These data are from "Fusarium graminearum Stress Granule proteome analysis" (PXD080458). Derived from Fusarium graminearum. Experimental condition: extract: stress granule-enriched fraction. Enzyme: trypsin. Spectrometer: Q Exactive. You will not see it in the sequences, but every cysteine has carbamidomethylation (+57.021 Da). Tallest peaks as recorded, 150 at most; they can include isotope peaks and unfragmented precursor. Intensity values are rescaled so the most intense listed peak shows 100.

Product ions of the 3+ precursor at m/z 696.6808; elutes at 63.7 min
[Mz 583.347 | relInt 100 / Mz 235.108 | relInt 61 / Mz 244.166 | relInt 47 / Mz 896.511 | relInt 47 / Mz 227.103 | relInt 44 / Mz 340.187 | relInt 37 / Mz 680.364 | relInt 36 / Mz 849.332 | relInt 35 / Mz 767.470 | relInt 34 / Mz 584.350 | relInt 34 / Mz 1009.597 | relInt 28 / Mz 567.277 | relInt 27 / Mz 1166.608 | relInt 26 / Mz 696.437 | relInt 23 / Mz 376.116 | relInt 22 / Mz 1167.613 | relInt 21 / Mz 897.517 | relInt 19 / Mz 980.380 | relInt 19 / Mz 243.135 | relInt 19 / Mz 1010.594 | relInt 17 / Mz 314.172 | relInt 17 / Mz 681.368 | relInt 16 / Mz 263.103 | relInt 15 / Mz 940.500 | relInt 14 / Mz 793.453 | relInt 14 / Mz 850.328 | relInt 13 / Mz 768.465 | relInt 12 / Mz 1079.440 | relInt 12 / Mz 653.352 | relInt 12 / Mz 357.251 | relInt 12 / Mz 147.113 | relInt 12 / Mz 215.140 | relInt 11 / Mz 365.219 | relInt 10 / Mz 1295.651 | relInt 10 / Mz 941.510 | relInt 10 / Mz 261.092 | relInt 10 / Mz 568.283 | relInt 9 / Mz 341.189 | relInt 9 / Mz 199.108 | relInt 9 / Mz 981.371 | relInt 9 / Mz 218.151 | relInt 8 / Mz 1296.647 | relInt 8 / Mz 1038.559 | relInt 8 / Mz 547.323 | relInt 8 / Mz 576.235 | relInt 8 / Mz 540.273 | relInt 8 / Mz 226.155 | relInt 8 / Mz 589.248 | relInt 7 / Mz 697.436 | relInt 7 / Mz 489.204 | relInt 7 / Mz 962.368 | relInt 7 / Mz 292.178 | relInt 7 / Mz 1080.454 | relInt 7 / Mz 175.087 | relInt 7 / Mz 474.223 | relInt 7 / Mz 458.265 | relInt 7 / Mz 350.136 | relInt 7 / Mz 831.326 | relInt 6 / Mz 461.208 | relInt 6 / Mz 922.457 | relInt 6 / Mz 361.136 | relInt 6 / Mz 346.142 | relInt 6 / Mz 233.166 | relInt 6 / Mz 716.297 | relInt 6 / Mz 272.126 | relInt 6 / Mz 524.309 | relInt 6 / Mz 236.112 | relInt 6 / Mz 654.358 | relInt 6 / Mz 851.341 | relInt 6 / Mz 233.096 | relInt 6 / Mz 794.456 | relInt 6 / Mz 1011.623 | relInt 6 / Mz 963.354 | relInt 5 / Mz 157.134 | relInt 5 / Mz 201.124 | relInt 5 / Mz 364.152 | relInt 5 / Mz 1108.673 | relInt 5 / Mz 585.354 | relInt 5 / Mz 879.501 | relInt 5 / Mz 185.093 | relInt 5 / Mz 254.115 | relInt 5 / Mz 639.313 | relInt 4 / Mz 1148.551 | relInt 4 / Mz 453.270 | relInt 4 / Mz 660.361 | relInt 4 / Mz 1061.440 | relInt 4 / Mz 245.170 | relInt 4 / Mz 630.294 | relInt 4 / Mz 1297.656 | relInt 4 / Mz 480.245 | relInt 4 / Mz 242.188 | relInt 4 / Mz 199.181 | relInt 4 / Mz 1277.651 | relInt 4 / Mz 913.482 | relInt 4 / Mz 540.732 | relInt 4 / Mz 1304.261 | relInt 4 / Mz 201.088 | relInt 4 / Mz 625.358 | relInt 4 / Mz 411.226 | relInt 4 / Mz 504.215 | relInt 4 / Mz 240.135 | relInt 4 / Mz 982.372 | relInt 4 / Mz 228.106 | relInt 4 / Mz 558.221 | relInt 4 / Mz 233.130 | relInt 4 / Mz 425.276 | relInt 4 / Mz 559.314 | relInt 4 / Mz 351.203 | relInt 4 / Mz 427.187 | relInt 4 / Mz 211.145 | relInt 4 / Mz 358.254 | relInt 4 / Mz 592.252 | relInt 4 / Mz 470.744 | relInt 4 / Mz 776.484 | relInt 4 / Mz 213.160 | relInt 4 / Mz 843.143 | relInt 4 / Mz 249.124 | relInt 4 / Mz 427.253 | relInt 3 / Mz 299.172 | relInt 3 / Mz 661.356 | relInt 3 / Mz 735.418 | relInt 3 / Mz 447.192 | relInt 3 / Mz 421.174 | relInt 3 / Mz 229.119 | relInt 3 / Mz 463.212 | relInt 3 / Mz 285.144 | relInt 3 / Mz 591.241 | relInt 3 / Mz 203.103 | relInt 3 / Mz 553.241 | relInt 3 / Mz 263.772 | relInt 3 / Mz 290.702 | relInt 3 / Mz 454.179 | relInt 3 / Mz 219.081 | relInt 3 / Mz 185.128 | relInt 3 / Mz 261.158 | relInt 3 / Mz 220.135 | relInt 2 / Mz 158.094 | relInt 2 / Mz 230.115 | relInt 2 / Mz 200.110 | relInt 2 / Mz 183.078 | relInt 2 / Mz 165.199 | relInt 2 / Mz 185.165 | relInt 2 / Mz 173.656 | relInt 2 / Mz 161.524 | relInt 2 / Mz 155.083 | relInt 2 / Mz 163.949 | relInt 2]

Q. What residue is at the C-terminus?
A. Lysine, written K.

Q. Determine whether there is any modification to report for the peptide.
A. No modifications to list.

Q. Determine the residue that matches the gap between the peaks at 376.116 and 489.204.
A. A difference of 113.088 is observed; it matches leucine or isoleucine (L/I), residue mass 113.084.

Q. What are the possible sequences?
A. MEDLSSADMVIEAIPELPK (secure)

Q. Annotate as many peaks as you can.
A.
y1: 147.113
y2-H2O: 226.155
a2: 233.096
y2: 244.166
y2 isotope: 245.170
b2: 261.092
y5++: 292.178
IEA internal: 314.172
IPE internal: 340.187
IPE internal isotope: 341.189
DMV internal: 346.142
y3: 357.251
y3 isotope: 358.254
SSAD internal: 361.136
b3: 376.116
EAIP internal: 411.226
IEAI internal: 427.253
IPEL internal: 453.270
a4: 461.208
b4: 489.204
b5-H2O: 558.221
b5: 576.235
y5: 583.347
y5 isotope: 584.350
y5 2nd isotope: 585.354
b7-H2O: 716.297
y7: 767.470
b8-H2O: 831.326
b8: 849.332
b8 isotope: 850.328
y8: 896.511
y8 isotope: 897.517
b9-H2O: 962.368
b9: 980.380
y9: 1009.597
y9 isotope: 1010.594
b10-H2O: 1061.440
b10: 1079.440
y10: 1108.673

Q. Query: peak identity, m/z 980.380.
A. At m/z 980.380: b9, corresponding to the first 9 residues (MEDLSSADM), charge 1+.